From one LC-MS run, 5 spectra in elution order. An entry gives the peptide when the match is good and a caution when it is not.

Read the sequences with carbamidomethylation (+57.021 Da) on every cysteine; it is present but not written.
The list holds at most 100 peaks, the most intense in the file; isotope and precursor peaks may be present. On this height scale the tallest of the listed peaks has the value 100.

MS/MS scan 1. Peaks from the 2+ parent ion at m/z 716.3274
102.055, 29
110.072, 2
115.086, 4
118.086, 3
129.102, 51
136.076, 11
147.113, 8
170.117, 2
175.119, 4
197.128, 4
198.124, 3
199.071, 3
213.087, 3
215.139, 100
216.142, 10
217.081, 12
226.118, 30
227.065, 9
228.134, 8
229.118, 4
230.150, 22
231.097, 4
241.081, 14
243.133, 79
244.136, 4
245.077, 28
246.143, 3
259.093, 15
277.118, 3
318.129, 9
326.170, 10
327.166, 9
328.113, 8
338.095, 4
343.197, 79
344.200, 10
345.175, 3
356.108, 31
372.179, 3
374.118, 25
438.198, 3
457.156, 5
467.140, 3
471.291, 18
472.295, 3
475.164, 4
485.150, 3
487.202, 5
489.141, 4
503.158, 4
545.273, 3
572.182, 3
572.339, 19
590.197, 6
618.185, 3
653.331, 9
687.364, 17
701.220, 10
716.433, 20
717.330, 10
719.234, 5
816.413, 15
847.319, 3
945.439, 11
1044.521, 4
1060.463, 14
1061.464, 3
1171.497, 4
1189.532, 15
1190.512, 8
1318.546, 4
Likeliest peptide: IEEDEEDTKPQV
Posterior probability: 99%
Close rivals: none close
What each peak is: 102.055 (imm(E)), 118.086 (y1), 198.124 (int PQ-CO), 199.071 (int DT-H2O), 215.139 (a2), 216.142 (a2 iso1), 217.081 (int DT), 226.118 (int PQ), 227.065 (int ED-H2O), 228.134 (y2-H2O), 229.118 (y2-NH3), 230.150 (int TK), 231.097 (int EE-CO), 241.081 (int EE-H2O), 243.133 (b2), 244.136 (b2 iso1), 245.077 (int ED), 246.143 (y2), 259.093 (int EE), 326.170 (y3-NH3), 327.166 (int DTK-H2O), 343.197 (y3), 344.200 (y3 iso1), 345.175 (int DTK), 356.108 (int EED-H2O), 372.179 (b3), 374.118 (int EED), 471.291 (y4), 472.295 (y4 iso1), 475.164 (int EEDT), 487.202 (b4), 503.158 (int EEDE), 572.339 (y5), 687.364 (y6), 816.413 (y7), 945.439 (y8), 1060.463 (y9), 1061.464 (y9 iso1), 1171.497 (y10-H2O), 1189.532 (y10), 1318.546 (y11)

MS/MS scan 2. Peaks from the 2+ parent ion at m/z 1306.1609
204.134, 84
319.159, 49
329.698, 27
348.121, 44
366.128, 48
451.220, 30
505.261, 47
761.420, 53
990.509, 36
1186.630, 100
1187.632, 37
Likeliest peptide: YDSILGTFDADVKPVGSDIISVDGK
Posterior probability: 90%
Close rivals: none close
What each peak is: 204.134 (y2), 319.159 (y3), 348.121 (b3-H2O), 366.128 (b3), 505.261 (y5), 990.509 (y10), 1186.630 (y12), 1187.632 (y12 iso1)

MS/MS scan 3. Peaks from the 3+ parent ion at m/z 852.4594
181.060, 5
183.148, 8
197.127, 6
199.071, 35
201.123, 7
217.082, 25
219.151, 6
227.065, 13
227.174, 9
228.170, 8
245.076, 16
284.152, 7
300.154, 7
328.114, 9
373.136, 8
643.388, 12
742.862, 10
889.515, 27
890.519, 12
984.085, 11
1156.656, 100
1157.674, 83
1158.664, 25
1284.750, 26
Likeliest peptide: EDESEGADILLVKPGLPYLDIIR
Posterior probability: 60%
Close rivals: none close
What each peak is: 217.082 (a2), 227.065 (b2-H2O), 227.174 (int IL), 228.170 (int VK), 245.076 (b2), 300.154 (int ADI), 373.136 (int EGAD), 889.515 (y7), 890.519 (y7 iso1), 1156.656 (y10), 1284.750 (y11)

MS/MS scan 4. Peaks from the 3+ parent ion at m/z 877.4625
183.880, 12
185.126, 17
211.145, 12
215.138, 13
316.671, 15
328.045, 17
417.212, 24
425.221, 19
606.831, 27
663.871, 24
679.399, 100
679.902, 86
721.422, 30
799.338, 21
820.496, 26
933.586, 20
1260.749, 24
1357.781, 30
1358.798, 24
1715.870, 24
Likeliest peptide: ETCEPVTIIETPPMVIVGVVGYVK
Posterior probability: 60%
Close rivals: none close
What each peak is: 215.138 (int TI), 425.221 (int PPMV), 679.399 (y13++), 679.902 (y13++ iso1), 721.422 (y7), 799.338 (b7-H2O), 820.496 (y8), 933.586 (y9), 1260.749 (y12), 1357.781 (y13)

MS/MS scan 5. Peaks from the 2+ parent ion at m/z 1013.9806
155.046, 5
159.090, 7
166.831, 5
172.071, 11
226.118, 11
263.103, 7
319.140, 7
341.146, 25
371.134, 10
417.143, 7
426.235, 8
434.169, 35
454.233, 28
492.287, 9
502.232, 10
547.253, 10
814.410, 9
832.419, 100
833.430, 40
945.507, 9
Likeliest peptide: GNFDIFDWSIPQDLMTK
Posterior probability: 90%
Close rivals: none close
What each peak is: 155.046 (b2-NH3), 159.090 (imm(W)), 172.071 (b2), 226.118 (int PQ), 263.103 (int FD), 319.140 (b3), 341.146 (int PQD), 417.143 (b4-NH3), 426.235 (int SIPQ), 434.169 (b4), 454.233 (int IPQD), 492.287 (y4), 502.232 (int DWSI), 547.253 (b5), 814.410 (y7-H2O), 832.419 (y7), 833.430 (y7 iso1), 945.507 (y8)

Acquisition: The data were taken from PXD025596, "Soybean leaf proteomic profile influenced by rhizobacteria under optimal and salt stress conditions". The biological material was derived from Glycine max. Experimental condition: material: leaf; setting: growth chamber, vermiculite; time: 28 days after planting. Proteolytic enzyme: trypsin. Source instrument: Q Exactive HF.